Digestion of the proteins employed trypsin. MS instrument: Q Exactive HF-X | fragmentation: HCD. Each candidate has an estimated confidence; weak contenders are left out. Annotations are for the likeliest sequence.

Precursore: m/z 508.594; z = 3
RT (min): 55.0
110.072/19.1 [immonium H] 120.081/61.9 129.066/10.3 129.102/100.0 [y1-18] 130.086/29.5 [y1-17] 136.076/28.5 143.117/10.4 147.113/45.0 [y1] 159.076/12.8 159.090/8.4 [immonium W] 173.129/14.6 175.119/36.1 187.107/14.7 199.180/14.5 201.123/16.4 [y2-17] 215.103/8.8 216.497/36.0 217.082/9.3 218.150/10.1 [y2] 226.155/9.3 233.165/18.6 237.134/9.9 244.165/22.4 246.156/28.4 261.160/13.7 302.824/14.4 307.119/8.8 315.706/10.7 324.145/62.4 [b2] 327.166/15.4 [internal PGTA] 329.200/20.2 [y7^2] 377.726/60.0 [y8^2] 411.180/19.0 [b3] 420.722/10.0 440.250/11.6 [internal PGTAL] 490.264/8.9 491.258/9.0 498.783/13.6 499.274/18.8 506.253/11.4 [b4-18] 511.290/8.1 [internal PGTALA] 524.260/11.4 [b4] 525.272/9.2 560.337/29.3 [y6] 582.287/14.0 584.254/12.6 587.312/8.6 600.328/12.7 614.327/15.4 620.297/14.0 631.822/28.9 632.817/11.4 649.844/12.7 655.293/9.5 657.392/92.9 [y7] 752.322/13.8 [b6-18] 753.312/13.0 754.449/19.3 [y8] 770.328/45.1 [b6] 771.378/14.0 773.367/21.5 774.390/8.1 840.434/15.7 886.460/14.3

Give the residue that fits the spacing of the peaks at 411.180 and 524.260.
Spacing 113.080 -> leucine or isoleucine (L/I), residue mass 113.084.

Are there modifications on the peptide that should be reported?
No.

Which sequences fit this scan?
WHSLMDPPGTALAK (very strong)

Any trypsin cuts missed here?
The peptide contains none.